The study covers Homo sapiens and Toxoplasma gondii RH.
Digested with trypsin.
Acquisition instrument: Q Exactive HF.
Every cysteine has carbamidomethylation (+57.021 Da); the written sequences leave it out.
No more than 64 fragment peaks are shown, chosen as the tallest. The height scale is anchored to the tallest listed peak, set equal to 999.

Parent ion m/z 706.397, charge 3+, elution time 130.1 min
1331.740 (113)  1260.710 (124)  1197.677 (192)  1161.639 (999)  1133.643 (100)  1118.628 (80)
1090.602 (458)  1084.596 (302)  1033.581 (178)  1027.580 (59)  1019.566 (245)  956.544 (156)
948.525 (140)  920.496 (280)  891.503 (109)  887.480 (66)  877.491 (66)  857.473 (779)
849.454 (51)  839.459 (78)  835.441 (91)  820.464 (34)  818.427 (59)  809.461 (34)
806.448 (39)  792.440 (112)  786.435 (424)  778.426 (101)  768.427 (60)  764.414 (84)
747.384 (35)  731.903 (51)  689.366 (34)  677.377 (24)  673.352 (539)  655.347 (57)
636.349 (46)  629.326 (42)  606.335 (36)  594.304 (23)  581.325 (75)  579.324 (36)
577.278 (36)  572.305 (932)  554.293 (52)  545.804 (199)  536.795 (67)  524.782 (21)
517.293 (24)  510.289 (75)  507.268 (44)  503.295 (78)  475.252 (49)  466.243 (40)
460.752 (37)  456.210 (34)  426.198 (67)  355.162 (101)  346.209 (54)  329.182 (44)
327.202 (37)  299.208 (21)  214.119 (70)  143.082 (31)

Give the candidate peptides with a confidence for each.
AAALQTVHQLGAVALTPEQAK [99%]

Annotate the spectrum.
1161.639 b12+
572.305 y5+
857.473 y8+
673.352 y6+
1090.602 b11+
786.435 y7+
1084.596 y11+
920.496 b9+
545.804 b11++
1197.677 y12+
1033.581 b10+
956.544 y9+
1260.710 b13+
1331.740 b14+
792.440 b8+
355.162 int(PEQ)
1133.643 a12+
839.459 y8-H2O+
581.325 b12++
214.119 b3+
426.198 int(PEQA)
536.795 b11-H2O++
887.480 y17-NH3++
877.491 b18-H2O++
768.427 y7-H2O+
1027.580 y10+
655.347 y6-H2O+
346.209 y3+
554.293 y5-H2O+
731.903 y14++
475.252 y4+
329.182 y3-NH3+
466.243 int(QTVH)
460.752 b9++
327.202 b4+
456.210 int(TPEQ)
143.082 b2+
517.293 b10++
299.208 a4+